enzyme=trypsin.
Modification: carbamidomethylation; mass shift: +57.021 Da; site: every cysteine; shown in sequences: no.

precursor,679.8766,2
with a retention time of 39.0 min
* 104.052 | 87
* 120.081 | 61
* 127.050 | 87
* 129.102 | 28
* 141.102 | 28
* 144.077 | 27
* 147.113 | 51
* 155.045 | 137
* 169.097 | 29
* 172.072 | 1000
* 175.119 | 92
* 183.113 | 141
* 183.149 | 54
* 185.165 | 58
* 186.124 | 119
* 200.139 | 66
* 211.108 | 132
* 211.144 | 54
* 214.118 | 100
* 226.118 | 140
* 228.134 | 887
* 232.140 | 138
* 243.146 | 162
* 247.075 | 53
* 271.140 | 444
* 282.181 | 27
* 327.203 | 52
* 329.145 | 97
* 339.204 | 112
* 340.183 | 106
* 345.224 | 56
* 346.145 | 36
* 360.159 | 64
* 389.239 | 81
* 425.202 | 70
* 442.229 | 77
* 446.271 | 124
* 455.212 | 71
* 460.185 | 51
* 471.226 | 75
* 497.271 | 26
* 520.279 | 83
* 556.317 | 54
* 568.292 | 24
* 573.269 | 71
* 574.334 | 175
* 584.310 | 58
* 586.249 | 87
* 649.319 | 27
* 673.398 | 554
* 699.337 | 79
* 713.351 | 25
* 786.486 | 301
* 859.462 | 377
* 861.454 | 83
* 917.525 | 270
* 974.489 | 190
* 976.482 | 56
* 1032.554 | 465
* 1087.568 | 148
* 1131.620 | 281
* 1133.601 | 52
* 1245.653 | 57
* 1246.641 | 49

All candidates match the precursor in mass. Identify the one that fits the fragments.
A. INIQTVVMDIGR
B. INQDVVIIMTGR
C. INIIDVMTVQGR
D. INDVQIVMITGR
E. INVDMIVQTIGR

The answer is INVDMIVQTIGR, option E. Count of matched b and y ions: 6 for A, 6 for B, 5 for C, 8 for D and 15 for E.

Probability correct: 99%
Labelled peaks:
imm. M 104.052
y1 175.119
int. NV-CO 186.124
a2 200.139
b2-NH3 211.108
int. NV 214.118
b2 228.134
y2 232.140
int. DM 247.075
b3 327.203
int. NVD 329.145
y3 345.224
int. VDM 346.145
int. DMI 360.159
b4-NH3 425.202
b4 442.229
y4 446.271
int. NVDM 460.185
y5-H2O 556.317
b5 573.269
y5 574.334
y6 673.398
y7 786.486
y8 917.525
y9 1032.554
y10 1131.620
y11 1245.653
y11 13C 1246.641
Probable co-eluting peptide: GNVIDPLEMIEK/2 at m/z 679.36, with y1 147.113, b2 172.072, b3 271.140, y3 389.239, y4 520.279, y5 649.319, y7 859.462, y8 974.489, y9 1087.568